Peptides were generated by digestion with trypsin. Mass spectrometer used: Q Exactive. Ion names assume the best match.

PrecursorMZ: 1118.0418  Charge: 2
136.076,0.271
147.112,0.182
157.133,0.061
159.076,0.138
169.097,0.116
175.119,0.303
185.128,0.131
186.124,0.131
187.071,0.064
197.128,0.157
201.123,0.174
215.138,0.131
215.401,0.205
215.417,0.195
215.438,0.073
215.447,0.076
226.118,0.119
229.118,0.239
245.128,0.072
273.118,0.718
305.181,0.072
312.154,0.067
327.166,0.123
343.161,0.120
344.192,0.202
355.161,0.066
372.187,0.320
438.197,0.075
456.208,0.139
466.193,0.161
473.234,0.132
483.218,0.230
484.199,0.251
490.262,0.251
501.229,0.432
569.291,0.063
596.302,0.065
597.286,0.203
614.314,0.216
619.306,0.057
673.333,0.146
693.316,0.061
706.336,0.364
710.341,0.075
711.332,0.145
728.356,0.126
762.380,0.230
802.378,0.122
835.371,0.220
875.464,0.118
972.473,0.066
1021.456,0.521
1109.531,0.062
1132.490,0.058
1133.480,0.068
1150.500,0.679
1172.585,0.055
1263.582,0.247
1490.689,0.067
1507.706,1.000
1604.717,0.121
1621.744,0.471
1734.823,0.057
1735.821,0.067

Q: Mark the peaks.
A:
y1+ +K	147.11
y3+ +AS	305.18
y5+ +GQ	490.26
y6+ +E	619.31
y7+ +S	706.34
y8+ +E	835.37
y9+ +W	1021.46
y10+ +E	1150.50
y11+ +I	1263.58
y13+ +PF	1507.71
y14+ +N	1621.74
y15+ +I	1734.82
b2+ +TG	159.08
b3+ +N	273.12
b4+ +V	372.19
b5+ +E	501.23
b6+ +I	614.31
b7+ +N	728.36
b9+ +PF	972.47
y5-NH3+	473.23
y10-H2O+	1132.49
y10-NH3+	1133.48
y13-NH3+	1490.69
y14-NH3+	1604.72
y14-H2O++	802.38
b4-NH3+	355.16
b5-H2O+	483.22
b5-NH3+	484.20
b6-H2O+	596.30
b6-NH3+	597.29
b7-H2O+	710.34
b7-NH3+	711.33
a4+	344.19
internal EG	187.07
internal VE-CO	201.12
internal VE	229.12
internal PF	245.13
internal NVE	343.16
internal PFIEW	673.33
y15+ M+1	1735.82

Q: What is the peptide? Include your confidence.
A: TGNVEINPFIEWESEGQASK [highly likely]

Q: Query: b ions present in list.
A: b2, b3, b4, b5, b6, b7 and b9.

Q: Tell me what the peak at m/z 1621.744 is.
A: Identity of m/z 1621.744: y14+ - the last 14 residues (NPFIEWESEGQASK), charge 1+.

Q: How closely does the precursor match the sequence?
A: A theoretical m/z of 1118.0318 puts the error at +8.9 ppm.

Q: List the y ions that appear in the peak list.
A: y1, y3, y5, y6, y7, y8, y9, y10, y11, y13, y14 and y15.